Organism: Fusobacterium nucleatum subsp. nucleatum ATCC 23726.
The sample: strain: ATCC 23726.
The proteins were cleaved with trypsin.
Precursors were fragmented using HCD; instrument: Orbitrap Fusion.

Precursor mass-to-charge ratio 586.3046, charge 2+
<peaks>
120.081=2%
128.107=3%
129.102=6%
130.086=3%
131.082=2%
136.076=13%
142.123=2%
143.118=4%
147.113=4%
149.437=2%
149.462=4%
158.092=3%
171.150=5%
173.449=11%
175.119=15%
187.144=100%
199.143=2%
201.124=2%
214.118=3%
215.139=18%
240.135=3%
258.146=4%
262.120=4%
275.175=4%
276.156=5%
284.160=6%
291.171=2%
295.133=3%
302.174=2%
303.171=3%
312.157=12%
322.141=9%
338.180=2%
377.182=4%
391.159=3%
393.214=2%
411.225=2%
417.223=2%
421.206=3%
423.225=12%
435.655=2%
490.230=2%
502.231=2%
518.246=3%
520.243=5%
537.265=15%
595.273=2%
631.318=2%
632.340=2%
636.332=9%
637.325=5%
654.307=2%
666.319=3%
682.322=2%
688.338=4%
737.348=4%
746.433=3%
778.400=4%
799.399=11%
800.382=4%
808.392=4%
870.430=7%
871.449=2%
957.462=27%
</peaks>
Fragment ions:
120.081	imm(F)
129.102	y1-H2O
130.086	y1-NH3
136.076	imm(Y)
147.113	y1
187.144	a2
201.124	int LS
214.118	int VN
215.139	b2
258.146	y2-H2O
262.120	int NF
276.156	y2
284.160	b3-H2O
302.174	b3
322.141	int SAY
377.182	int YVN
391.159	int NFE
421.206	int SAYV
423.225	y3
490.230	int VNFE
520.243	y4-NH3
537.265	y4
636.332	y5
799.399	y6
870.430	y7
957.462	y8
Ranked matches:
* TLSAYVNFEK, near certain, 99%
PTMs: none
Calculated mass: 1170.5921 Da
Precursor error: +2.2 ppm
Explained intensity: 67%
Cleavages seen: 8 of 9
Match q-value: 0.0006
Protein: Organic solvent tolerance protein OstA (HMPREF0397_0253, D5RAL8)
Location: 982-991
Order not shown by the fragments: T1-L2